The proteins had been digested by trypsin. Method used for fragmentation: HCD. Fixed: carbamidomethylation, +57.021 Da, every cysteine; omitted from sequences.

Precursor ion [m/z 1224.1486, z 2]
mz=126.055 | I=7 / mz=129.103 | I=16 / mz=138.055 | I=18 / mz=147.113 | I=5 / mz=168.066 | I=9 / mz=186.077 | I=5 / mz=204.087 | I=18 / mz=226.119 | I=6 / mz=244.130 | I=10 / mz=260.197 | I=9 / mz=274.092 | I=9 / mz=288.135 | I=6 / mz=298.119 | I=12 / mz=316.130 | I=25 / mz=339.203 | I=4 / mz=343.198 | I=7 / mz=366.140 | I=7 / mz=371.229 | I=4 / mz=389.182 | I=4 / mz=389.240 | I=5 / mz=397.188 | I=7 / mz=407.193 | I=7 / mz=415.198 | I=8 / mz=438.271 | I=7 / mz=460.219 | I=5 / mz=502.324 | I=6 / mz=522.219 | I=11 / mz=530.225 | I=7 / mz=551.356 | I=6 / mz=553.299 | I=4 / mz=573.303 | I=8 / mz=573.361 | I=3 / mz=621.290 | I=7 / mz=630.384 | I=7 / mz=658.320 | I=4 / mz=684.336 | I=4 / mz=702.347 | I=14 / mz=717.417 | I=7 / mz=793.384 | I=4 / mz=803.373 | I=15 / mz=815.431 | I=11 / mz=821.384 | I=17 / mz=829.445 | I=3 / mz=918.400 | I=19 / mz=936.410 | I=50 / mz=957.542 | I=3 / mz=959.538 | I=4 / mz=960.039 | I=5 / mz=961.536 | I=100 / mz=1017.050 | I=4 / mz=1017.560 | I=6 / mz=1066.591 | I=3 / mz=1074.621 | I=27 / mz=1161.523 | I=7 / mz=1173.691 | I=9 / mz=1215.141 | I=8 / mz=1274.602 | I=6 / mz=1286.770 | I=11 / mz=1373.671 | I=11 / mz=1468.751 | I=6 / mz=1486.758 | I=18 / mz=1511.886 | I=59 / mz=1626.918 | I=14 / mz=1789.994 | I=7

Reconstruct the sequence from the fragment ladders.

Precursor m/z = 1224.1486, charge = 2+, neutral mass = 2446.283 Da.

y series, reading in from the C-terminus, initial value water plus a proton (19.018):
y1 147.113: +128.095 = K
y2 260.197: +113.084 = L/I
y3 389.240: +129.043 = E
y4 502.324: +113.084 = L/I
y5 573.361: +71.037 = A
y6 630.384: +57.023 = G
y7 717.417: +87.033 = S
y9 961.536: +244.119 = a gap consistent with F + P, or L/I + M
y10 1074.621: +113.085 = L/I
y11 1173.691: +99.070 = V
y12 1286.770: +113.079 = L/I
y(n) 1511.886: +225.116 = a gap consistent with P + Q
y(n) 1626.918: +115.032 = D
MH+ - last y ion: 820.37 = an open gap

The b series goes from the N-terminus, and its starting value is a proton (1.007):
b2 316.130: +315.123 = a gap consistent with E + W
b3 415.198: +99.068 = V
b4 530.225: +115.027 = D
b5 658.320: +128.095 = K
b6 821.384: +163.064 = Y
b7 936.410: +115.026 = D
b(n) 1161.523: +225.113 = a gap consistent with P + Q
b(n) 1274.602: +113.079 = L/I
b(n) 1373.671: +99.069 = V
b(n) 1486.758: +113.087 = L/I

The steps fix (315.123 Da)VDKYD(225.113 Da)LVL(244.119 Da)SGALELK, where a mass stands for residues that they leave open. Each L may be isoleucine.

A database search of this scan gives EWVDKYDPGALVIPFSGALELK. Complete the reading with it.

EW weighs 315.122, for the gap of 315.123.
PGA weighs 225.111, for the gap of 225.113.
PF weighs 244.121, for the gap of 244.119.
Calculated mass 2446.278 Da; observed 2446.283 Da.

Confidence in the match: 99%
Identified fragments: y1-H2O = 129.10, y1 = 147.11, internal-PGA = 226.12, internal-DK = 244.13, y2 = 260.20, a2 = 288.14, b2-H2O = 298.12, b2 = 316.13, internal-PGAL = 339.20, internal-VDK = 343.20, y3-H2O = 371.23, internal-PFSG = 389.18, y3 = 389.24, b3-H2O = 397.19, internal-DKY = 407.19, b3 = 415.20, internal-PGALV = 438.27, internal-PFSGA = 460.22, y4 = 502.32, internal-DKYD = 522.22, b4 = 530.23, internal-PGALVI = 551.36, internal-PFSGAL = 573.30, y5 = 573.36, y6 = 630.38, b5 = 658.32, y7 = 717.42, a6 = 793.38, b6-H2O = 803.37, b6 = 821.38, b7-H2O = 918.40, b7 = 936.41, y18++ = 959.54, y18++ iso1 = 960.04, y9 = 961.54, y19++ = 1017.05, y19++ iso1 = 1017.56, y20++ = 1066.59, y10 = 1074.62, b10 = 1161.52, y11 = 1173.69, prec-H2O++ = 1215.14, b11 = 1274.60, y12 = 1286.77, b12 = 1373.67, b13-H2O = 1468.75, b13 = 1486.76, y15 = 1511.89, y16 = 1626.92